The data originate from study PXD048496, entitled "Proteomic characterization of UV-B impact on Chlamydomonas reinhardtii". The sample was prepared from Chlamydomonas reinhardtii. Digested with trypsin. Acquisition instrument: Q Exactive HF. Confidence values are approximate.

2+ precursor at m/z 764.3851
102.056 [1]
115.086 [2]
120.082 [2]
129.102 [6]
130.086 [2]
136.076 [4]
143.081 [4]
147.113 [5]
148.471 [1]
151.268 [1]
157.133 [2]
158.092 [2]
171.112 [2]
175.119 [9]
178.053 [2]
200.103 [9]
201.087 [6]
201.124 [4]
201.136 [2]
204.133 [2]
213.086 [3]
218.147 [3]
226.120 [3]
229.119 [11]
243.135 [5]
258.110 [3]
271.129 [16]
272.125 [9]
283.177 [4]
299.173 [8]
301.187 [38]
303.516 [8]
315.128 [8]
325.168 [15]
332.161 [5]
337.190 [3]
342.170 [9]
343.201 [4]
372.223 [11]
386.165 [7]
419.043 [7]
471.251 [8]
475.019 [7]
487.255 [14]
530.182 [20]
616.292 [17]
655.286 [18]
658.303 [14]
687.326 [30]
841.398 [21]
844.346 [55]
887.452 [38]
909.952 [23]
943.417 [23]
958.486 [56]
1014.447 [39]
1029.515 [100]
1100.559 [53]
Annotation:
y1	147.113
y2	204.133
y3	301.187
y4	372.223
y5	487.255
y6	616.292
y7	687.326
y9	887.452
y10	958.486
y11	1029.515
y12	1100.559
b2	229.119
y1-H2O	129.102
y1-NH3	130.086
y3-H2O	283.177
a2	201.124
int(AA-CO)	115.086
int(AA)	143.081
int(AQ)	200.103
int(AE)	201.087
int(APG)	226.120
int(DAQ)	315.128
int(DAQA)	386.165
immonium E	102.056
Rank 1: LDAQAAASLAEDAPGK, probability 99%
Modified residues: none
Share of listed intensity explained: 55%
Source protein: SET domain-containing protein (CHLRE_07g321200v5, A0A2K3DJ23)
Protein positions: 685-700
Observed mass: 1526.756 Da
Stretches of unproven order: L1-D2, A3-Q4, S8-L9